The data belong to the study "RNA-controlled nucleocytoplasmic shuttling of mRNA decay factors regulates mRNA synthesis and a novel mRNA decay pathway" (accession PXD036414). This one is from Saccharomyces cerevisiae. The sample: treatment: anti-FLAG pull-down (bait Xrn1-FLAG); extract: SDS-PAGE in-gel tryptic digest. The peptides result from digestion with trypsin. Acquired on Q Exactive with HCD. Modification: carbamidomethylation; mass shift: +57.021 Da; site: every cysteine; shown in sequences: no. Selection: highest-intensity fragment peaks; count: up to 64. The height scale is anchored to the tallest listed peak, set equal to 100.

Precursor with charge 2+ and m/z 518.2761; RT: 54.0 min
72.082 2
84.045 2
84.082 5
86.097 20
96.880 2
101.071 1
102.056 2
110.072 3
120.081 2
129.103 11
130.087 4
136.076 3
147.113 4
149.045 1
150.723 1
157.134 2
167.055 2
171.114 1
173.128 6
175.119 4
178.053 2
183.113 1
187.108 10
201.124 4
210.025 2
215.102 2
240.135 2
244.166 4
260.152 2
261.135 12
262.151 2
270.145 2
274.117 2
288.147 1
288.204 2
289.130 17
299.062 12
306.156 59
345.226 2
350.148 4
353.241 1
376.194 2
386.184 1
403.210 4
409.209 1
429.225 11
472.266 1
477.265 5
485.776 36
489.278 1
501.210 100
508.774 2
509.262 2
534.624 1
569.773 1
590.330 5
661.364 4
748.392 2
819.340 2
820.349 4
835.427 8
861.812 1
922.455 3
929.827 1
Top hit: ISKTTENSR
P(correct): 0.90
Close rivals: -
PTMs: none
Molecular formula: C41H74N14O17
Precursor error: +1.9 ppm
Intensity explained: 14%
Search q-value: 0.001
Protein's organism: Saccharomyces cerevisiae
Residues the ladder does not order: K3-E6
Matched peaks: 86.097 imm L/I; 835.427 y_7; 173.128 a_2; 84.082 imm K-NH3; 175.119 y_1; 201.124 b_2; 922.455 y_8; 84.045 imm E-H2O; 262.151 y_2; 102.056 imm E; 376.194 y_3; 409.209 y_7-H2O 2+; 183.113 b_2-H2O